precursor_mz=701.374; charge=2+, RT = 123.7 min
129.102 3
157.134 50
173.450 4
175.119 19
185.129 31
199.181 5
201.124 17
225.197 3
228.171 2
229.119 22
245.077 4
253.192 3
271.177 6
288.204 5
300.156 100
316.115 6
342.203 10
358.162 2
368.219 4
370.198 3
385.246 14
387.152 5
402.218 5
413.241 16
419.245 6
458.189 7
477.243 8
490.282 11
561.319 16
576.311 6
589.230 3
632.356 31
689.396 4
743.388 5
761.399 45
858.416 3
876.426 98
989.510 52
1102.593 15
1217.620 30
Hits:
* AIDLIDEAAAMIR (confidence 99%)
Chemical formula: C60H104N16O20S
Monoisotopic mass: 1400.7334 Da
Share of listed intensity explained: 92%
Organism: Fusobacterium nucleatum
Residues the ladder does not order: A1-I2
Fragment ions:
y1 +R	175.119
y2 +I	288.204
y3 +M	419.245
y4 +A	490.282
y5 +A	561.319
y6 +A	632.356
y7 +E	761.399
y8 +D	876.426
y9 +I	989.510
y10 +L	1102.593
y11 +D	1217.620
b2 +AI	185.129
b3 +D	300.156
b4 +L	413.241
y2-NH3	271.177
y3-NH3	402.218
y7-H2O	743.388
y8-H2O	858.416
a2	157.134
a4	385.246
int(ID-CO)	201.124
int(ID)	229.119
int(DE)	245.077
int(DEA)	316.115
int(IDL)	342.203
int(IDE)	358.162
int(DEAA)	387.152

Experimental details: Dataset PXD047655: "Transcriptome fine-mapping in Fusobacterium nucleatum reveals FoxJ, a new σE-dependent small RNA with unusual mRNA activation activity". The sample was prepared from Fusobacterium nucleatum subsp. nucleatum ATCC 23726. Experimental condition: strain: ATCC 23726; material: cells; genome: NZ_CP028109.1. Proteins were digested with trypsin. Fragmentation by HCD; spectra measured on Orbitrap Fusion.